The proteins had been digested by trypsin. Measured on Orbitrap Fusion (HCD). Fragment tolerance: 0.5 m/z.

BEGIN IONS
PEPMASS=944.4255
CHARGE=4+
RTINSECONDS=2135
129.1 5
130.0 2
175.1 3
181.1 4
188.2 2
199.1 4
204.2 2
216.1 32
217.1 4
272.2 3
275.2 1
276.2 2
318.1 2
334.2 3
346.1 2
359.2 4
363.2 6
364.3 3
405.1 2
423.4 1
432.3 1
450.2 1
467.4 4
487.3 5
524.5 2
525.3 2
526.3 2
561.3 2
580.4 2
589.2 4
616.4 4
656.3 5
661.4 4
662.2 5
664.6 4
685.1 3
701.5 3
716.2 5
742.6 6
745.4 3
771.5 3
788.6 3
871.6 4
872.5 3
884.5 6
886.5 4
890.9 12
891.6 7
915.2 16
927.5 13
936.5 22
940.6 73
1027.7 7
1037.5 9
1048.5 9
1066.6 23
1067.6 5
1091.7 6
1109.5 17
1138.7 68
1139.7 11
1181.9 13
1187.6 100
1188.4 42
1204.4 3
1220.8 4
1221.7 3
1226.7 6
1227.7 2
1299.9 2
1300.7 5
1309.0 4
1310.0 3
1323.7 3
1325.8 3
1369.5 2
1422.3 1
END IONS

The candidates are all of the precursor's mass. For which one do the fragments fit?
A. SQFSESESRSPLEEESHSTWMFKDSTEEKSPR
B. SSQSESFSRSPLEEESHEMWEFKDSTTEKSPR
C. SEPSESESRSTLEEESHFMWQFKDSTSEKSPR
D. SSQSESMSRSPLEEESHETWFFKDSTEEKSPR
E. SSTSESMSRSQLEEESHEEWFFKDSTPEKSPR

A fits best.

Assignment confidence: 99%
Annotation:
175.1  y1
272.2  y2
359.2  y3
487.3  y4
616.4  y5
745.4  y6
467.4  y8^2+
1048.5  y9
1323.7  y11
871.6  y14^2+
915.2  y15^2+
1091.7  y18^2+
1220.8  y20^2+
1325.8  y22^2+
1037.5  y26^3+
1066.6  y27^3+
1109.5  y28^3+
1187.6  y30^3+
216.1  b2
363.2  b3
450.2  b4
1226.7  b21^2+
199.1  b2-17